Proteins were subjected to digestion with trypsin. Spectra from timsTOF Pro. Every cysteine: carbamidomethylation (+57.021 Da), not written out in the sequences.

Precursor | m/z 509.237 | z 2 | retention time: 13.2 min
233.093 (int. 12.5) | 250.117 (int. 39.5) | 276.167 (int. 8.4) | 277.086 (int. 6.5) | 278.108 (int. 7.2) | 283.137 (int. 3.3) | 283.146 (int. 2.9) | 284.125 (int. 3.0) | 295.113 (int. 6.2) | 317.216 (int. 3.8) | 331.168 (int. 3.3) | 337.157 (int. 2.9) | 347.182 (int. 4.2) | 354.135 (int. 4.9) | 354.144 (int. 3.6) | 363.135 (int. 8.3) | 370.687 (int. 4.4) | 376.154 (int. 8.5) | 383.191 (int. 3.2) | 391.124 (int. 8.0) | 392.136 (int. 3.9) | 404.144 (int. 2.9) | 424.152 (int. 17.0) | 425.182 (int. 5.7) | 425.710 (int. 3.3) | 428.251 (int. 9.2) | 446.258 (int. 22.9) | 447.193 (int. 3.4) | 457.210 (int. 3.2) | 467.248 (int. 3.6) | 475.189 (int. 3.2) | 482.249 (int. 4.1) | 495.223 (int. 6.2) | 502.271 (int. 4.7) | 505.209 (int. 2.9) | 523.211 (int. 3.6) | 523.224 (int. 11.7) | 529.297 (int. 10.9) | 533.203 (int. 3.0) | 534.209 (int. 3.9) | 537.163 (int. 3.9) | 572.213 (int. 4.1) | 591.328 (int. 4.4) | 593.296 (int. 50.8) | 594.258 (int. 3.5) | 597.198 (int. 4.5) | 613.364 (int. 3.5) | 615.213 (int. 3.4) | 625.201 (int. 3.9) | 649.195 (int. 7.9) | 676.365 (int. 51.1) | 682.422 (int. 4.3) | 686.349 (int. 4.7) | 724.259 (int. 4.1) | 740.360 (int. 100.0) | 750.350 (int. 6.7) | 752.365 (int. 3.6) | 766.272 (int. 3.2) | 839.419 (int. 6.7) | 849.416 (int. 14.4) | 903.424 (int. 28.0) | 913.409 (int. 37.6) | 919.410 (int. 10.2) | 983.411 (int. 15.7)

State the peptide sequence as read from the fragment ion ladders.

The precursor at m/z 509.237 with charge 2+ has a neutral mass of 1016.459 Da.

The y ions, taken from the C-terminus, build up from water plus a proton (19.018):
y 317.216: +298.198 = an open gap
y 446.258: +129.042 = E
y 593.296: +147.038 = M(+15.99)
y 740.360: +147.064 = F
y 903.424: +163.064 = Y
The last y ion falls 114.04 short of MH+, which corresponds to N

The b series goes from the N-terminus, and its starting value is a proton (1.007):
b2 278.108: +277.101 = a gap that may be N + Y (this step gives no order)
b3 425.182: +147.074 = F
b4 572.213: +147.031 = M(+15.99)

From these steps alone: NYFM(+15.99)E{298.198}.

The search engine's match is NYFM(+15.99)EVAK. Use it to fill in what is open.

VAK weighs 298.200, for the gap of 298.198.
Peptide mass: 1016.464 Da (calculated).

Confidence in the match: very high
Peak annotations: 250.12 a2, 277.09 M(+15.99)E internal, 278.11 b2, 317.22 y3, 370.69 y6²⁺, 376.15 M(+15.99)EV internal, 424.15 FM(+15.99)E internal, 425.18 b3, 428.25 y4-H2O, 446.26 y4, 529.30 y5-CH4SO, 572.21 b4, 593.30 y5, 676.37 y6-CH4SO, 740.36 y6, 839.42 y7-CH4SO, 903.42 y7